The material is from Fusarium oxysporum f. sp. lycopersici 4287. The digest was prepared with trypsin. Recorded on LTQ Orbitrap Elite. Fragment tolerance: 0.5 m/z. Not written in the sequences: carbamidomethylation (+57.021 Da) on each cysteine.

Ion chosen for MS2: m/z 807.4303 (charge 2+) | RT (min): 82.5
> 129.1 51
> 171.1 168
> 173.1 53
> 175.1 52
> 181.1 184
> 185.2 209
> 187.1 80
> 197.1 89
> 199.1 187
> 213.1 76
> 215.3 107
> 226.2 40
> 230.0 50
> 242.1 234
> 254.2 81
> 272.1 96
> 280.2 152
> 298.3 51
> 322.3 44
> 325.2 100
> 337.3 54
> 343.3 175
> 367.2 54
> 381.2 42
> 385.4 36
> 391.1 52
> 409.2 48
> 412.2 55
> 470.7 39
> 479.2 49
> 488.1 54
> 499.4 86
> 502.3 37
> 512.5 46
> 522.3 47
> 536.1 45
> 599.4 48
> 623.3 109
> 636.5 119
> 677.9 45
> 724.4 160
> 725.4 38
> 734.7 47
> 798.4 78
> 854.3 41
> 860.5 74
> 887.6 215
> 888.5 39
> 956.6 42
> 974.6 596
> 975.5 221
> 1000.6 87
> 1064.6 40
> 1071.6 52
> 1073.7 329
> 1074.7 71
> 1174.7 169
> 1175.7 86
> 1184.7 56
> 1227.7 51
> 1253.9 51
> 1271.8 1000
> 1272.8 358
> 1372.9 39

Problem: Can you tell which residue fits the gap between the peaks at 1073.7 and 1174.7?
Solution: The distance between the peaks is 101.0, which fits the residue mass of threonine (T), 101.0.

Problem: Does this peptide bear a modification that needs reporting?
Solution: None to report.

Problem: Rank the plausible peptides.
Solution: AGLTPTVSYTTLSFR [99%]

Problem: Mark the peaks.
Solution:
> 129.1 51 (b2)
> 171.1 168 (unknown)
> 173.1 53 (unknown)
> 175.1 52 (y1)
> 181.1 184 (unknown)
> 185.2 209 (unknown)
> 187.1 80 (unknown)
> 197.1 89 (unknown)
> 199.1 187 (unknown)
> 213.1 76 (unknown)
> 215.3 107 (unknown)
> 226.2 40 (unknown)
> 230.0 50 (unknown)
> 242.1 234 (b3)
> 254.2 81 (unknown)
> 272.1 96 (unknown)
> 280.2 152 (unknown)
> 298.3 51 (unknown)
> 322.3 44 (y2)
> 325.2 100 (b4-H2O)
> 337.3 54 (unknown)
> 343.3 175 (b4)
> 367.2 54 (unknown)
> 381.2 42 (unknown)
> 385.4 36 (unknown)
> 391.1 52 (unknown)
> 409.2 48 (y3)
> 412.2 55 (unknown)
> 470.7 39 (unknown)
> 479.2 49 (unknown)
> 488.1 54 (unknown)
> 499.4 86 (unknown)
> 502.3 37 (unknown)
> 512.5 46 (unknown)
> 522.3 47 (y4)
> 536.1 45 (unknown)
> 599.4 48 (unknown)
> 623.3 109 (unknown)
> 636.5 119 (y11^2)
> 677.9 45 (y12-H2O^2)
> 724.4 160 (y6)
> 725.4 38 (y6 iso1)
> 734.7 47 (unknown)
> 798.4 78 (unknown)
> 854.3 41 (unknown)
> 860.5 74 (unknown)
> 887.6 215 (y7)
> 888.5 39 (y7 iso1)
> 956.6 42 (y8-H2O)
> 974.6 596 (y8)
> 975.5 221 (y8 iso1)
> 1000.6 87 (unknown)
> 1064.6 40 (a11)
> 1071.6 52 (unknown)
> 1073.7 329 (y9)
> 1074.7 71 (unknown)
> 1174.7 169 (y10)
> 1175.7 86 (y10 iso1)
> 1184.7 56 (unknown)
> 1227.7 51 (unknown)
> 1253.9 51 (unknown)
> 1271.8 1000 (y11)
> 1272.8 358 (y11 iso1)
> 1372.9 39 (y12)

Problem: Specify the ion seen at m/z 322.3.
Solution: Peak m/z 322.3 -> y2: the last 2 residues (FR), charge 1+.

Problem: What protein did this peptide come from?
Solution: FAD-binding PCMH-type domain-containing protein (FOXG_04049, A0A0J9UMM2), residues 370 to 384.

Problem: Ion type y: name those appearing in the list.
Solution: y1, y2, y3, y4, y6, y7, y8, y9, y10, y11 and y12.

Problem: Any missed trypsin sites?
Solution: It has none.